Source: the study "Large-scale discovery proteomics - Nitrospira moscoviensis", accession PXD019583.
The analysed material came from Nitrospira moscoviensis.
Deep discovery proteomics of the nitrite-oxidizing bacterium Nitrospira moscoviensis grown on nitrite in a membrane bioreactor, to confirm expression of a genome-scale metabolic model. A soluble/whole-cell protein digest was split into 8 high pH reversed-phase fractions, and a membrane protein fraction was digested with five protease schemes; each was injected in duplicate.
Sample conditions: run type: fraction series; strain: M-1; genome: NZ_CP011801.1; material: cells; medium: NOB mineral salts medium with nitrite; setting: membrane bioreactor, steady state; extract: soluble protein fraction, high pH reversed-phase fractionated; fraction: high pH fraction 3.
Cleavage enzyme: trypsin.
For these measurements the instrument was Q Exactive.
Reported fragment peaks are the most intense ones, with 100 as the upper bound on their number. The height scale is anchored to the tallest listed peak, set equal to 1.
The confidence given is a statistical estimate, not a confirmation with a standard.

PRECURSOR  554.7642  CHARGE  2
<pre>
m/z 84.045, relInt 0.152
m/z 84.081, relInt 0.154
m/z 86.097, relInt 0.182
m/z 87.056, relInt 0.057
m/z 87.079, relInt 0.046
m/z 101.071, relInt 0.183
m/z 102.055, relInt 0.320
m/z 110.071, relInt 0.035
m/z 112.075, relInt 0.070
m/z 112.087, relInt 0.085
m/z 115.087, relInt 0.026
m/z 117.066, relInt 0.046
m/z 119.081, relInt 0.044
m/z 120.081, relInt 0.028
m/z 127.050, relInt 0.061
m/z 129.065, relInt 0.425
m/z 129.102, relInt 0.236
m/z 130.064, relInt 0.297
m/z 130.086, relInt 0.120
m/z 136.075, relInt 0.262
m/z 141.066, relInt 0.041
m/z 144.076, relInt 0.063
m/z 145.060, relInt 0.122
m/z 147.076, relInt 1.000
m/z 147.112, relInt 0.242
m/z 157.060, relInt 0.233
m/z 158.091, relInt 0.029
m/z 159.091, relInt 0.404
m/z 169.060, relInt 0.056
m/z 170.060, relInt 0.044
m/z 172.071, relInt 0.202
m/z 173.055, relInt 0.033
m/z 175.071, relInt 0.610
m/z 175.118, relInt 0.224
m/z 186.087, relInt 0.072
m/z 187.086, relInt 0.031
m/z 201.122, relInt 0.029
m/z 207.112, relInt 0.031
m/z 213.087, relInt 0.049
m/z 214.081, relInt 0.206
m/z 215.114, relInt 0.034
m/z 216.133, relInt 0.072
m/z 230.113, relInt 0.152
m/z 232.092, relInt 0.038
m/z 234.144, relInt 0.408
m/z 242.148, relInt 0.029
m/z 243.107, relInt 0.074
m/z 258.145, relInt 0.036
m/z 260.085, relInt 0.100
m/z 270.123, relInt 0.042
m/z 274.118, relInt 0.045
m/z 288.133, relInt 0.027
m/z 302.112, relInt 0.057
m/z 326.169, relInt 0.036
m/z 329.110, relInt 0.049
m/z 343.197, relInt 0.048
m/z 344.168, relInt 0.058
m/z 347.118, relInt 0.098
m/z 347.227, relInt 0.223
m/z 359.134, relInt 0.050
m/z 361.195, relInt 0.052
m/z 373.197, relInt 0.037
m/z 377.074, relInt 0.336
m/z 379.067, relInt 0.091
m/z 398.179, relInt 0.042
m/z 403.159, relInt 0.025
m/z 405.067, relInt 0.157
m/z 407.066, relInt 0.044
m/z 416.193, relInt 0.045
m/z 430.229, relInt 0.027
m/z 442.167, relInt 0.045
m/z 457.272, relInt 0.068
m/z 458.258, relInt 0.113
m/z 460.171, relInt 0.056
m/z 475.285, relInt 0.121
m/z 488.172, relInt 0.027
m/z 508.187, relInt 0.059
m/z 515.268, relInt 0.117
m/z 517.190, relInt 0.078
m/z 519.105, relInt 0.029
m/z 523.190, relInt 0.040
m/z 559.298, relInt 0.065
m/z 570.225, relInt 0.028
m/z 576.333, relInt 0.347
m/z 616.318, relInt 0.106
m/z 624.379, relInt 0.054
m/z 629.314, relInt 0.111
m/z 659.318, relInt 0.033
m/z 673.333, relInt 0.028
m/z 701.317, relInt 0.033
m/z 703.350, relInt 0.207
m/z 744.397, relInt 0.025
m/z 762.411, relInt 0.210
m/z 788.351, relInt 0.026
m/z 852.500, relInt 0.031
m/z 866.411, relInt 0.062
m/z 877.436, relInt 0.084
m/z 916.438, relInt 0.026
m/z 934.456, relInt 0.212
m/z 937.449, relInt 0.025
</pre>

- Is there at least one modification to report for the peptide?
  No, none to report.

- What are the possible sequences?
  * SSGDWTQLSK [99%]

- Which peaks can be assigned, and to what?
  - immonium Q-NH3, 84.05
- immonium K-NH3, 84.08
- immonium L/I, 86.10
- immonium Q, 101.07
- SG-CO internal, 117.07
- SG-H2O internal, 127.05
- y1-H2O, 129.10
- y1-NH3, 130.09
- SG internal, 145.06
- a2, 147.08
- y1, 147.11
- b2-H2O, 157.06
- immonium W, 159.09
- GD internal, 173.06
- b2, 175.07
- LS internal, 201.12
- b3-H2O, 214.08
- y2-H2O, 216.13
- TQ internal, 230.11
- b3, 232.09
- y2, 234.14
- QL internal, 242.15
- SGD internal, 260.09
- WT-H2O internal, 270.12
- DW-CO internal, 274.12
- WT internal, 288.13
- DW internal, 302.11
- b4-H2O, 329.11
- TQL internal, 343.20
- b4, 347.12
- y3, 347.23
- GDW internal, 359.13
- y6-NH3²⁺, 373.20
- WTQ-H2O internal, 398.18
- DWT internal, 403.16
- WTQ internal, 416.19
- TQLS internal, 430.23
- y4-H2O, 457.27
- y4-NH3, 458.26
- y4, 475.29
- y5, 576.33
- y6-H2O, 744.40
- y6, 762.41
- y7, 877.44
- y8, 934.46

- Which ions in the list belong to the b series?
  b2, b3 and b4.